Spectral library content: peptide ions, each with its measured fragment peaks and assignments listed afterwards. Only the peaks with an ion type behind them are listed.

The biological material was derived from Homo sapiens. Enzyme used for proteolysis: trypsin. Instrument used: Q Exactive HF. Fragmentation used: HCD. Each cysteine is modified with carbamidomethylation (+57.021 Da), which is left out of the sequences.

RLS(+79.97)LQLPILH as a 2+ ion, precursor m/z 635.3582
110.072 (I=190) "immonium H"
156.077 (I=987) "y1"
251.150 (I=47) "y2-H2O"
269.161 (I=279) "y2"
324.228 (I=22) "internal-LPI"
339.214 (I=79) "b3-H3PO4"
347.224 (I=30) "b6-H3PO4++"
395.750 (I=26) "b7-H3PO4++"
396.212 (I=38) "b6++"
444.739 (I=46) "b7++"
452.296 (I=23) "b4-H3PO4"
479.299 (I=103) "y4"
580.356 (I=34) "b5-H3PO4"
586.370 (I=999) "precursor-H3PO4++"
592.383 (I=31) "y5"
660.319 (I=49) "b5-H2O"
678.334 (I=63) "b5"
693.441 (I=141) "b6-H3PO4"
763.420 (I=31) "a6"
791.418 (I=249) "b6"
903.580 (I=138) "b8-H3PO4"
1001.556 (I=145) "b8"
1016.662 (I=308) "b9-H3PO4"
1086.644 (I=67) "a9"
1114.640 (I=193) "b9"
Certainty: 0.99

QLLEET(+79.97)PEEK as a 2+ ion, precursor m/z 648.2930
129.103 (I=362) "y1-H2O"
130.087 (I=82) "y1-NH3"
147.113 (I=161) "y1"
214.155 (I=691) "a2"
215.139 (I=285) "internal-LE-CO"
224.139 (I=201) "b2-H2O"
225.123 (I=62) "b2-NH3"
227.103 (I=72) "internal-PE"
242.150 (I=314) "b2"
243.134 (I=335) "internal-LE"
258.145 (I=126) "y2-H2O"
259.092 (I=104) "internal-EE"
276.156 (I=257) "y2"
337.223 (I=100) "b3-H2O"
338.207 (I=280) "b3-NH3"
355.235 (I=141) "b3"
372.177 (I=81) "internal-LEE"
484.241 (I=120) "y4-H2O"
502.251 (I=922) "y4"
527.722 (I=102) "y8++"
585.289 (I=353) "y5-H3PO4"
595.308 (I=122) "b5-H2O"
599.303 (I=96) "precursor-H3PO4++"
639.287 (I=999) "precursor-H2O++"
683.266 (I=149) "y5"
714.331 (I=288) "y6-H3PO4"
794.297 (I=151) "y6-H2O"
812.307 (I=234) "y6"
843.375 (I=170) "y7-H3PO4"
923.341 (I=385) "y7-H2O"
941.353 (I=303) "y7"
956.458 (I=369) "y8-H3PO4"
1054.436 (I=509) "y8"
1167.521 (I=87) "y9"
Certainty: 0.99

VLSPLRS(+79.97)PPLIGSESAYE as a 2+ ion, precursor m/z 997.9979
136.076 (I=697) "immonium Y"
148.061 (I=137) "y1"
185.165 (I=143) "a2"
213.160 (I=223) "b2"
300.192 (I=161) "b3"
311.124 (I=999) "y2"
322.140 (I=122) "internal-SAY"
382.161 (I=106) "y3"
469.193 (I=170) "y4"
570.812 (I=95) "b10++"
571.314 (I=129) "b10++ 13C"
666.431 (I=97) "b6"
735.452 (I=369) "b7-H3PO4"
742.291 (I=194) "y7"
798.414 (I=86) "b15-H2O++"
833.430 (I=250) "b7"
855.373 (I=163) "y8"
948.457 (I=117) "y17++"
1042.643 (I=87) "b10-H3PO4"
1140.618 (I=351) "b10"
1141.623 (I=445) "b10 13C"
1155.726 (I=121) "b11-H3PO4"
1156.729 (I=156) "b11-H3PO4 13C"
1162.565 (I=192) "y11"
1163.566 (I=199) "y11 13C"
1253.704 (I=414) "b11"
1310.725 (I=77) "b12"
1667.856 (I=120) "b16-NH3"
Certainty: 0.98